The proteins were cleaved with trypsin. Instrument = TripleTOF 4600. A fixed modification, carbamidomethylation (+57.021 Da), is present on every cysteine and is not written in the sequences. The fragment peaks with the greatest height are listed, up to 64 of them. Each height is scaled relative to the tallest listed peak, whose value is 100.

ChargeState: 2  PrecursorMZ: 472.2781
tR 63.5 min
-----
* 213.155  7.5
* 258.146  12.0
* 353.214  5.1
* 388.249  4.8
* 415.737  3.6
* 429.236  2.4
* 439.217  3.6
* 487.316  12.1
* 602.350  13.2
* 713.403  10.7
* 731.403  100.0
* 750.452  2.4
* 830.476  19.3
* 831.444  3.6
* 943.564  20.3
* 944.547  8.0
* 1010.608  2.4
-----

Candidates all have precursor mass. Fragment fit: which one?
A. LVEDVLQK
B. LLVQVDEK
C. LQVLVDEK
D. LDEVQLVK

Candidate A: LVEDVLQK. Compare the matched b and y ions: 6 for A, 2 for B, 2 for C and 3 for D.

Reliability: very high
Fragment annotation: 388.249 y3; 487.316 y4; 602.350 y5; 731.403 y6; 830.476 y7; 415.737 y7^2; 258.146 y2-NH3; 439.217 b4-H2O